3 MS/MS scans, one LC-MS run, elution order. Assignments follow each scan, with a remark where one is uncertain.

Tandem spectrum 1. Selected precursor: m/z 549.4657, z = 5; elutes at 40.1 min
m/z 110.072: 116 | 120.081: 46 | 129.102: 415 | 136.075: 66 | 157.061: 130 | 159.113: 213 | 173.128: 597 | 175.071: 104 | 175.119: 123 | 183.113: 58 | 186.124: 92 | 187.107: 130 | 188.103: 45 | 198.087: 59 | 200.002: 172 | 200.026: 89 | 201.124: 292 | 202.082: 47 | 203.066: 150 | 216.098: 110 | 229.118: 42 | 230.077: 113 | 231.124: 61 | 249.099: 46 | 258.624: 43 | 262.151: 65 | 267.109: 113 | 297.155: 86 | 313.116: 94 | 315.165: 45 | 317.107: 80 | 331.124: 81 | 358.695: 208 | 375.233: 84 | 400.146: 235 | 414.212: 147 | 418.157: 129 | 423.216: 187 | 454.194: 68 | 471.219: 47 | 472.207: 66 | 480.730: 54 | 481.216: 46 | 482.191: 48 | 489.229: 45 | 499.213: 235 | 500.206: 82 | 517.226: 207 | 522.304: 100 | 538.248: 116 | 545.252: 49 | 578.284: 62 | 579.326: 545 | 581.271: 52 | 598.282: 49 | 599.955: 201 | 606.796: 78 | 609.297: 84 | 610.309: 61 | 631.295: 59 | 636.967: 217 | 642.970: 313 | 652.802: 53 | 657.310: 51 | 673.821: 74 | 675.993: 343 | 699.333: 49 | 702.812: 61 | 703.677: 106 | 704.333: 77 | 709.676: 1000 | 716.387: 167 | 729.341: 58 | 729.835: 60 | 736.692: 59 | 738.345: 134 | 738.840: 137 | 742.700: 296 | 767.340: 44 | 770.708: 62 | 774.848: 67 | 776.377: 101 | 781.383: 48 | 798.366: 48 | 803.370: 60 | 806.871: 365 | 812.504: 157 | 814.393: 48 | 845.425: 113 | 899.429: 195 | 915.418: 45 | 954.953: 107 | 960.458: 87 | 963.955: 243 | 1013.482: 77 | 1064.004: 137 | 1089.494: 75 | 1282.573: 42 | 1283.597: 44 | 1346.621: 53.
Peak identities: {"imm H": 110.072, "imm F": 120.081, "a2": 159.113, "internal TV-CO": 173.128, "internal SD-CO": 175.071, "y1": 175.119, "internal TV-H2O": 183.113, "internal GK": 186.124, "b2": 187.107, "internal NT-CO": 188.103, "internal NT-H2O": 198.087, "internal TV": 201.124, "internal DN-CO": 202.082, "internal SD": 203.066, "internal NT": 216.098, "internal VE": 229.118, "internal DN": 230.077, "internal HE-H2O": 249.099, "y2": 262.151, "internal HE": 267.109, "internal NTV-H2O": 297.155, "internal DNT-H2O": 313.116, "internal NTV": 315.165, "internal SDN": 317.107, "internal DNT": 331.124, "y6²⁺": 358.695, "y3": 375.233, "y7-H2O²⁺": 414.212, "internal SDNT": 418.157, "y7²⁺": 423.216, "y8²⁺": 480.730, "a5": 489.229, "b5-H2O": 499.213, "b5": 517.226, "y4": 522.304, "y13³⁺": 538.248, "y9²⁺": 545.252, "y5": 579.326, "b6-H2O": 598.282, "y15³⁺": 599.955, "y10²⁺": 609.297, "y16³⁺": 642.970, "y11²⁺": 673.821, "y17³⁺": 675.993, "b7-H2O": 699.333, "y18³⁺": 709.676, "y6": 716.387, "y12-H2O²⁺": 729.341, "y12-NH3²⁺": 729.835, "y12²⁺": 738.345, "y19³⁺": 742.700, "y20³⁺": 776.377, "y13-NH3²⁺": 798.366, "y13²⁺": 806.871, "y21³⁺": 814.393, "y7": 845.425, "y15²⁺": 899.429, "y16-H2O²⁺": 954.953, "y8": 960.458, "y16²⁺": 963.955, "y17²⁺": 1013.482, "y18²⁺": 1064.004, "y9": 1089.494, "y11": 1346.621}
Peptide matches:
- VSDNTVTVEGKHEEKEDEHGFISR at M+1 (99%)
Calculated monoisotopic mass: 2741.2893 Da; Protein: SHSP domain-containing protein (GEV33_012672, A0A8J6H942); Order taken from the database: V1-S2, G10-K11

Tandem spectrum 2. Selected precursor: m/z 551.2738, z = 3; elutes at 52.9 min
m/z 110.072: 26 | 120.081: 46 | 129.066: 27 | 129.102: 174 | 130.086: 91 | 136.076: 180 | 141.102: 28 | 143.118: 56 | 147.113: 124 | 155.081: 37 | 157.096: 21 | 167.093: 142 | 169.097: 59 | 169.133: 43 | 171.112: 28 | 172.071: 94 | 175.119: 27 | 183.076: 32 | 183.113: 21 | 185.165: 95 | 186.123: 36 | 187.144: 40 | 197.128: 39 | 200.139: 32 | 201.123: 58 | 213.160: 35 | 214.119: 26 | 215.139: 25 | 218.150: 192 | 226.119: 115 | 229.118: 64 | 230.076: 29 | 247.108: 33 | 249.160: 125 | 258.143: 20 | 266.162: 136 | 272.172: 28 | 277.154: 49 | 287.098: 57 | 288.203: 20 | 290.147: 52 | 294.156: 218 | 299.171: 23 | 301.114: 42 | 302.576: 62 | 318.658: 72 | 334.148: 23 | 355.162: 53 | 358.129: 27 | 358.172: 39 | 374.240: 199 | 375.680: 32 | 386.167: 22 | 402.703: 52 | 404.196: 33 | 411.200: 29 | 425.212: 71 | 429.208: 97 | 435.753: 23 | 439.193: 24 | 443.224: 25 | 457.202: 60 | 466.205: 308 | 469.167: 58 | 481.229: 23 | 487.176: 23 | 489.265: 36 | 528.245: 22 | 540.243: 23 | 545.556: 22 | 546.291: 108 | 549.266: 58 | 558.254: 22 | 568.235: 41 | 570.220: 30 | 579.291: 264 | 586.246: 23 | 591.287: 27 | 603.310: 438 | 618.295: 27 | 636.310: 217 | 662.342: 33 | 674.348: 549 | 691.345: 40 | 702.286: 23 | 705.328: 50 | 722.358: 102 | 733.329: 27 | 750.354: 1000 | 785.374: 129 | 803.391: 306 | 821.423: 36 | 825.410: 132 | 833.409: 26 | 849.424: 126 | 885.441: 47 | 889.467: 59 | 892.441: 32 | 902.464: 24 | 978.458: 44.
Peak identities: {"imm H": 110.072, "internal AG": 129.066, "y1-H2O": 129.102, "y1-NH3": 130.086, "internal LG-CO": 143.118, "y1": 147.113, "internal VG": 157.096, "a1": 167.093, "internal LG": 171.112, "internal GN": 172.071, "internal NV-CO": 186.123, "y2-H2O": 200.139, "y2-NH3": 201.123, "internal NV": 214.119, "y2": 218.150, "internal DL": 229.118, "internal GGD": 230.076, "a2": 266.162, "internal GGDG": 287.098, "b5²⁺": 290.147, "b2": 294.156, "internal AGGD": 301.114, "b6²⁺": 318.658, "y4": 374.240, "b7²⁺": 375.680, "b8²⁺": 425.212, "y10-NH3²⁺": 443.224, "b4": 466.205, "y5": 489.265, "y6": 546.291, "b5": 579.291, "y7": 603.310, "b6-H2O": 618.295, "b6": 636.310, "y8": 674.348, "a7": 722.358, "b7-NH3": 733.329, "b7": 750.354, "y9-H2O": 785.374, "y9": 803.391, "a8": 821.423, "b8": 849.424, "y10": 902.464, "b9": 978.458}
Peptide matches:
- H(+57.02)VGDLGNVEAGGDGVAK (45%)
- (+57.02)-HVGDLGNVEAGGDGVAK (20%)

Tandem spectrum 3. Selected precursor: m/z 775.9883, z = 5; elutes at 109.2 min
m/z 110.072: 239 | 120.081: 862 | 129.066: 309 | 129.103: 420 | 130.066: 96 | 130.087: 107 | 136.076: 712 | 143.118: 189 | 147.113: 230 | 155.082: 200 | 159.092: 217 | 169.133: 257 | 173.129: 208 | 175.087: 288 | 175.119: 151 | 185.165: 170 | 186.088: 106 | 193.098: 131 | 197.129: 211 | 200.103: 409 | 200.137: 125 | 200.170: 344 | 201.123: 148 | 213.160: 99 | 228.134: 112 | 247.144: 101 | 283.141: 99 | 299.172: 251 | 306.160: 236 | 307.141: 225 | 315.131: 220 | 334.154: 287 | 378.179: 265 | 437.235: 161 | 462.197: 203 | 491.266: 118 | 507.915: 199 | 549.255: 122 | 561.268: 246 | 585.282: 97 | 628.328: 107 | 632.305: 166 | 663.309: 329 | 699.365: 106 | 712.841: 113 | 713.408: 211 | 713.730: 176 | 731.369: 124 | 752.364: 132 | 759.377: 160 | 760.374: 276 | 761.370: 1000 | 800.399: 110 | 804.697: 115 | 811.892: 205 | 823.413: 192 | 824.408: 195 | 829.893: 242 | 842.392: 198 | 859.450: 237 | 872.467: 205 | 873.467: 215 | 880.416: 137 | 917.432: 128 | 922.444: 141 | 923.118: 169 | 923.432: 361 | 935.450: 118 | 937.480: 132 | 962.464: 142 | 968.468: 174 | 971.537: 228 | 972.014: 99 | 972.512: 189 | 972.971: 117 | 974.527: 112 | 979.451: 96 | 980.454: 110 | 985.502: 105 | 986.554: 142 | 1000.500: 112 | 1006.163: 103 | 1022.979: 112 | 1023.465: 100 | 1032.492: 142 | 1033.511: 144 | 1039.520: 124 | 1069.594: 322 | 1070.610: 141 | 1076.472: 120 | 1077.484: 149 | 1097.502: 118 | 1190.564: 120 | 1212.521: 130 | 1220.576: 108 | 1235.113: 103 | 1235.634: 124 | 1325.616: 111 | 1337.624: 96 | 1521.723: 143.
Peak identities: {"imm H": 110.072, "imm F": 120.081, "b2": 129.066, "y1-H2O": 129.103, "y1-NH3": 130.087, "imm Y": 136.076, "y1": 147.113, "internal PG": 155.082, "internal PV-CO": 169.133, "internal IS-CO": 173.129, "internal VI-CO": 185.165, "internal GQ": 186.088, "internal PV": 197.129, "b3": 200.103, "internal IS": 201.123, "internal VI": 213.160, "internal QV": 228.134, "internal FV": 247.144, "internal PGQ": 283.141, "internal VAQ": 299.172, "y2": 307.141, "b4": 315.131, "y3": 378.179, "b5": 462.197, "y4": 491.266, "y13³⁺": 507.915, "y9²⁺": 549.255, "b6": 561.268, "y5": 628.328, "b7": 632.305, "y11²⁺": 663.309, "y6": 699.365, "y12²⁺": 712.841, "y13-H2O²⁺": 752.364, "b8": 760.374, "y13²⁺": 761.370, "y7": 800.399, "y14²⁺": 811.892, "b9-NH3": 842.392, "b17²⁺": 859.450, "y25³⁺": 935.450, "y8": 937.480, "y26³⁺": 968.468, "b10": 972.512, "y17²⁺": 979.451, "y27³⁺": 1006.163, "y18²⁺": 1022.979, "y9": 1097.502, "y10": 1212.521, "y22²⁺": 1220.576, "y11": 1325.616, "y24-NH3²⁺": 1337.624, "y13": 1521.723}
Peptide matches:
- GAADFVAQVIVLNHPGQISN(+0.98)GYTPVLDC(+57.02)HTAHIAC(+57.02)K at M+1 (90%)
Calculated monoisotopic mass: 3873.8931 Da; Protein: Elongation factor 1-alpha (GEV33_003475, A0A8J6HPS7); Order taken from the database: G1-A2, L12-H14, P15-Q17, N20-Y22

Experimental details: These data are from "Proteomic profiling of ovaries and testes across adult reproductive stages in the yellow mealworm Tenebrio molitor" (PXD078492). The biological material was derived from Tenebrio molitor. Gonad proteins digested to peptides; EASY-nLC 1200 with C18 trap and 15 cm analytical column, 120-min gradient, Q Exactive HF, data-dependent acquisition. Sample details: material: ovary; time: 1 days post-eclosion. Proteolysis: trypsin. How were the spectra acquired? On Q Exactive HF, using HCD.